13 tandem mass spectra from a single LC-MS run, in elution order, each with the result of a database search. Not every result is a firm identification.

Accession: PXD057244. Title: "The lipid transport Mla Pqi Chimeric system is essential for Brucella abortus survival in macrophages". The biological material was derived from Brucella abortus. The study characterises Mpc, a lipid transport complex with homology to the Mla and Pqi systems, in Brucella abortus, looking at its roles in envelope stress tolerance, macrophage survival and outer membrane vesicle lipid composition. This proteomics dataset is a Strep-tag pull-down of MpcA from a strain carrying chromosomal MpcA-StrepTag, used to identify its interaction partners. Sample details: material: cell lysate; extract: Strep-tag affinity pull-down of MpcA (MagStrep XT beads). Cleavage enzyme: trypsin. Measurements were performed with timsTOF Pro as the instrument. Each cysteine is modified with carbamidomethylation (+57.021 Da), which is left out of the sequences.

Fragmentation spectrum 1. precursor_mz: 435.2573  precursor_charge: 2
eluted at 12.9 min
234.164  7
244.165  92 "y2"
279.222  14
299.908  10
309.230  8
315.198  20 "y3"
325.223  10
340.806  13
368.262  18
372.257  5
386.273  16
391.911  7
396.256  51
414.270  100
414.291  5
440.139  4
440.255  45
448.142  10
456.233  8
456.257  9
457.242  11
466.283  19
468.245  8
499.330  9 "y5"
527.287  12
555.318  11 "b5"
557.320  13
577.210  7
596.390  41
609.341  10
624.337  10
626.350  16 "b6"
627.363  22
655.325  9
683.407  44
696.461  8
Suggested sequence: QIELAAPK
Estimated probability: 0.90
Runners-up: none found
Source protein: Type-4 uracil-DNA glycosylase (BruAb1_0639, Q57EC0)

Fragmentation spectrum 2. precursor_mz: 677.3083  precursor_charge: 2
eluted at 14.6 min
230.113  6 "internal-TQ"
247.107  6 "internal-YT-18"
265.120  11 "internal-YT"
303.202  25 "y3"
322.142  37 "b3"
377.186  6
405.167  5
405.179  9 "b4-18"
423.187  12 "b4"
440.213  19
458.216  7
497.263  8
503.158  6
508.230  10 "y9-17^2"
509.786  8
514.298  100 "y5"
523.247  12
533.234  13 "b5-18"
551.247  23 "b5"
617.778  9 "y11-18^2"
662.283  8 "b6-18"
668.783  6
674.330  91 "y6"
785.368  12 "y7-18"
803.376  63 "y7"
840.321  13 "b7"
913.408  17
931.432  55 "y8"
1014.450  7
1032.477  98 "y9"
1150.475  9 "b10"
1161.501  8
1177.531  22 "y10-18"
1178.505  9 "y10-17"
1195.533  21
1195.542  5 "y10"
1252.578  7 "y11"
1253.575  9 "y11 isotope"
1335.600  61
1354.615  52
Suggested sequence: TGYTQECPNVGK
Estimated probability: 0.99
Runners-up: none found
Source protein: Hypothetical glycine betaine/L-proline ABC transporter, periplasmic glycine betaine-binding protein (BruAb1_1566, Q57BU2)

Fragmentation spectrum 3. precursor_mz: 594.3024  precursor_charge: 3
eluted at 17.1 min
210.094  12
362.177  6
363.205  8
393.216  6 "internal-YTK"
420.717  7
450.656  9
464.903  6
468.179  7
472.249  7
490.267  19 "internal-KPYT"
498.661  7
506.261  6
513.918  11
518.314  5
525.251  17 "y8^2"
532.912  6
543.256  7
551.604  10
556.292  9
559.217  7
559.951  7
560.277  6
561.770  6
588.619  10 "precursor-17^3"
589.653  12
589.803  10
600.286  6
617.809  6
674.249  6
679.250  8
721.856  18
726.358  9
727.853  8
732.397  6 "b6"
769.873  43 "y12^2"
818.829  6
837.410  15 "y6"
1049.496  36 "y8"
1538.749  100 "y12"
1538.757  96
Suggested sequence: NKPYTKPDYEQELR
Estimated probability: 0.60
Runners-up: none found

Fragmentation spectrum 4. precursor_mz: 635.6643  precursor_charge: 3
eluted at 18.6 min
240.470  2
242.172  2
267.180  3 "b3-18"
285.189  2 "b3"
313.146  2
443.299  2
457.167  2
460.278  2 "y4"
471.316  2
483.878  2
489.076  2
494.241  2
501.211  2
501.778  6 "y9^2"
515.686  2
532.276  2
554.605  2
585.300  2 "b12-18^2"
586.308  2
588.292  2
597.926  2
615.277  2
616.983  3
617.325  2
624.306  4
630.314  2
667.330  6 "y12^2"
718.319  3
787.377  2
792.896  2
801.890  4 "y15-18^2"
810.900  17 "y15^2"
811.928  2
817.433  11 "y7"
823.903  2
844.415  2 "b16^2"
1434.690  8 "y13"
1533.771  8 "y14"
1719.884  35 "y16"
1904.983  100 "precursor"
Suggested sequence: GKVSVTSEDGKVEEIEAK
Estimated probability: 0.99
Runners-up: none found
Source protein: Dihydrolipoyl dehydrogenase (lpdA-2, Q57AY0)

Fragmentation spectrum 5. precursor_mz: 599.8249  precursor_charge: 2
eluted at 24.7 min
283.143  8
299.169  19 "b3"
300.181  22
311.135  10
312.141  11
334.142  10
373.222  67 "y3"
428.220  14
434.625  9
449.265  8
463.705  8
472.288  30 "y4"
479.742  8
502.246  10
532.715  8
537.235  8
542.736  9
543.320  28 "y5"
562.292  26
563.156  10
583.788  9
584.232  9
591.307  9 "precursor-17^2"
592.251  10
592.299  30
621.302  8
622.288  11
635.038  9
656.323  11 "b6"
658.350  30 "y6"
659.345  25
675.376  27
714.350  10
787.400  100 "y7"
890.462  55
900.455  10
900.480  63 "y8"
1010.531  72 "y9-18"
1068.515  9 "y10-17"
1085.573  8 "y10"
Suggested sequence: IGQIEDAVPTR
Estimated probability: 0.99
Runners-up: none found
Source protein: tRNA modification GTPase MnmE (mnmE, Q57AJ6)

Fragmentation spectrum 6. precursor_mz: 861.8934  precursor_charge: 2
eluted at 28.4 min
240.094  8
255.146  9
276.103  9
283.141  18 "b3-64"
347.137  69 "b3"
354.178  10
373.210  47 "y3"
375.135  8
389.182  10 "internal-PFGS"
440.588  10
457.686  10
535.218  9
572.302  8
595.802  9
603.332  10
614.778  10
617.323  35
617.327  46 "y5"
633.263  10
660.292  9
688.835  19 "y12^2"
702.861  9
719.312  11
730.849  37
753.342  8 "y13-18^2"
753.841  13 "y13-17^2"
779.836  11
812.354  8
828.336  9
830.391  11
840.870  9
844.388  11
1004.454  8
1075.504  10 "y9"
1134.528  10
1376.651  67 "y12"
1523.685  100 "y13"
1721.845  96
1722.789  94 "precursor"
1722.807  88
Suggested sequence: AQM[Oxidation]PFGSNEQPFPEK
Estimated probability: 0.90
Runners-up: none found
Source protein: Nitroreductase domain-containing protein (BruAb2_0725, Q577Q3)

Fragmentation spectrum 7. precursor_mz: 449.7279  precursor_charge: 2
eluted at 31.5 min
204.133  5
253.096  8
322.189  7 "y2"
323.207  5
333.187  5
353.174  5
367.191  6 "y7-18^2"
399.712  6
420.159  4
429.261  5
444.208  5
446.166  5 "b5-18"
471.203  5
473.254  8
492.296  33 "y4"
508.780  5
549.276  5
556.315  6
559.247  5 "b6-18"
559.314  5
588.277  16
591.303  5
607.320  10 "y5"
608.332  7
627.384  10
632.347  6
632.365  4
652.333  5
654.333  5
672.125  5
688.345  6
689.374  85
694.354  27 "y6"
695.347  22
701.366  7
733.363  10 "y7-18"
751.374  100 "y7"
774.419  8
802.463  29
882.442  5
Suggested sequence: FGSDGLFR
Estimated probability: 0.99
Runners-up: none found
Source protein: Cytochrome c-type biogenesis protein CcmE (ccmE, Q57ED2)

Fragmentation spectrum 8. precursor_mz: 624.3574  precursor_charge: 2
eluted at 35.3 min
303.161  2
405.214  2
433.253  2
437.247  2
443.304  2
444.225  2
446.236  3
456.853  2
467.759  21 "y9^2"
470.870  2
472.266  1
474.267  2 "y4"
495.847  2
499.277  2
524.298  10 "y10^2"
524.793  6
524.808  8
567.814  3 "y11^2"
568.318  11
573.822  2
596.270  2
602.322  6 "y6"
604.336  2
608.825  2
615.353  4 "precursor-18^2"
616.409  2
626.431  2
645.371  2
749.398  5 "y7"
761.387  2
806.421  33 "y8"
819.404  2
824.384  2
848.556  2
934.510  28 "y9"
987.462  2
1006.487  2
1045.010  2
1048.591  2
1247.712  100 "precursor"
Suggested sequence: ISLKGFGAALDR
Estimated probability: 0.99
Runners-up: none found
Source protein: Invasion protein B homolog BruAb1_0366 (BruAb1_0366, Q57F20)

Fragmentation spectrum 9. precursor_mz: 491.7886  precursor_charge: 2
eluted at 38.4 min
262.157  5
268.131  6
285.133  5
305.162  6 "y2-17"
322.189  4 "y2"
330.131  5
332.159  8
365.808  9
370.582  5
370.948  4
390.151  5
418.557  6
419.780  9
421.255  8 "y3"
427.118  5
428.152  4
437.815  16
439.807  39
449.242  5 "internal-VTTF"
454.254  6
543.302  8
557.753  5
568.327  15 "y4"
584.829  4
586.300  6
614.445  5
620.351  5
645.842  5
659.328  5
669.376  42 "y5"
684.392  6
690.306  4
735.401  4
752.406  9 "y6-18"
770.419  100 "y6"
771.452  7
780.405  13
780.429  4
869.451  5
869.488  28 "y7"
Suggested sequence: IVTTFVFR
Estimated probability: 0.99
Runners-up: none found
Source protein: prephenate dehydratase (pheA, Q57FX7)

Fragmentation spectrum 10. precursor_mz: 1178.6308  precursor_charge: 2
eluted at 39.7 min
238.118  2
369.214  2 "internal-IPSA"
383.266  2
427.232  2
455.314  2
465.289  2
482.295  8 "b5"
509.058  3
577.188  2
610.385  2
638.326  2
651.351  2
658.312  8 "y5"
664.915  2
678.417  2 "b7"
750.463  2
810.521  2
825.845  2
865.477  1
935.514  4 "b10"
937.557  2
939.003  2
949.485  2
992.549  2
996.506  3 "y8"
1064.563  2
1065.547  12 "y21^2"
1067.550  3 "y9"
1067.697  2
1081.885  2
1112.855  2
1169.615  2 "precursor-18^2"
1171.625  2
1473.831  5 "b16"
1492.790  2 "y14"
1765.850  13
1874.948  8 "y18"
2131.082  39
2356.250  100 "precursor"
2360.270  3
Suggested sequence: LIPSAPVADAPVASALPQPQEER
Estimated probability: 0.90
Runners-up: none found
Source protein: Extensin-like C-terminal domain-containing protein (BruAb1_1501, Q57C05)

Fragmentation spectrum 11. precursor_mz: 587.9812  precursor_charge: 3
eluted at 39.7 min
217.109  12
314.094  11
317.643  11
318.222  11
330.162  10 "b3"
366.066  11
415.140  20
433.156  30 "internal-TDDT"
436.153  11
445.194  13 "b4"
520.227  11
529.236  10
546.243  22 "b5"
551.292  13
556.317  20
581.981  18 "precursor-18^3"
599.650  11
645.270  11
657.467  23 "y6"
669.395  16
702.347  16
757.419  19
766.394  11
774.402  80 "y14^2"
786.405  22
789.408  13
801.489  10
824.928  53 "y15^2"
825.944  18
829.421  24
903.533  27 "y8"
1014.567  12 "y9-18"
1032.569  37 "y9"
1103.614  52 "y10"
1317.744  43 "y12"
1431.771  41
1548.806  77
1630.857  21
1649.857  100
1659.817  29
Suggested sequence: LTDDTIAEMDKIVAVK
Estimated probability: 0.99
Runners-up: none found
Source protein: Ribosome-recycling factor (frr, Q57CY0)

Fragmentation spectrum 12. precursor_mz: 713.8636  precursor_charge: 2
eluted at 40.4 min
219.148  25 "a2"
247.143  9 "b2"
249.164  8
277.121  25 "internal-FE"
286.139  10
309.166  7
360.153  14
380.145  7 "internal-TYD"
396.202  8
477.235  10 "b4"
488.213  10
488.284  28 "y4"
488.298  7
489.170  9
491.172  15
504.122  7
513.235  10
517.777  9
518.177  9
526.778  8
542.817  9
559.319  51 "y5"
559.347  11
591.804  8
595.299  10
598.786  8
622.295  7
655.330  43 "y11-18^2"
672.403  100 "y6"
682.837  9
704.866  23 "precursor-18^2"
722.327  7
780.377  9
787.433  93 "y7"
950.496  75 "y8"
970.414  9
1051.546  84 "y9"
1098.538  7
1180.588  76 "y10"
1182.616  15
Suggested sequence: VFETYDLAEIAR
Estimated probability: 0.99
Runners-up: none found
Source protein: Methionine synthase (metH, Q57FI9)

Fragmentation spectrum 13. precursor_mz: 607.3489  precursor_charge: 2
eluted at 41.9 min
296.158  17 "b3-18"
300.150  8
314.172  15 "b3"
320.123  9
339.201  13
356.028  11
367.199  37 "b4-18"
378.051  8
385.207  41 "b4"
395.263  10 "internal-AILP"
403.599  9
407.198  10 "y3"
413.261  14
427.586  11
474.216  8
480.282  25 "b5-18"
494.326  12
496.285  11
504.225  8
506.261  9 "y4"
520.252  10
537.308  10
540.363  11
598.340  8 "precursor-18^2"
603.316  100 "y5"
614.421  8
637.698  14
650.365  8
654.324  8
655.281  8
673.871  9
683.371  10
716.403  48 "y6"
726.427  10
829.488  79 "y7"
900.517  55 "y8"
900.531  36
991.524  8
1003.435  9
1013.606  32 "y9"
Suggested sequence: EALAILPVMEK
Estimated probability: 0.99
Runners-up: none found
Source protein: Ribosome-binding ATPase YchF (ychF, Q57BY0)